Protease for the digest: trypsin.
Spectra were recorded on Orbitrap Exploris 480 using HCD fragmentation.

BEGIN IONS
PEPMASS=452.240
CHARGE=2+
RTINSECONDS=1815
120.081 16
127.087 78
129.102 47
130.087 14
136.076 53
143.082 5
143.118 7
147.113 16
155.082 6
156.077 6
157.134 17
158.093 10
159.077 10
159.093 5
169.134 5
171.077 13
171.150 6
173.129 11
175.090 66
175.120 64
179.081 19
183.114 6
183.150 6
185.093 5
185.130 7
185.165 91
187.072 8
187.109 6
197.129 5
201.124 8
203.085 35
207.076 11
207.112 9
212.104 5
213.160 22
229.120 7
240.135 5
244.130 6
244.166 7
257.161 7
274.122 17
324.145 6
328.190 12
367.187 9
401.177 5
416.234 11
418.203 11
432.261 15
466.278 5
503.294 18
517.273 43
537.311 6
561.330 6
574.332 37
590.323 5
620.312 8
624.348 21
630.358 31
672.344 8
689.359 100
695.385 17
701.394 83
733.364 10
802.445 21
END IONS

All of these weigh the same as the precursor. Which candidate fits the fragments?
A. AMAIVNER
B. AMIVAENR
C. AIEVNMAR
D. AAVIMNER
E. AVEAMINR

(A)
Matched fragment ions of the b and y series: 7 for A, 4 for B, 2 for C, 3 for D and 3 for E.

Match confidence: 99%
Peak assignments: 158.093 = y1-NH3 | 175.090 = a2 | 175.120 = y1 | 203.085 = b2 | 274.122 = b3 | 401.177 = y3-NH3 | 418.203 = y3 | 517.273 = y4 | 630.358 = y5 | 701.394 = y6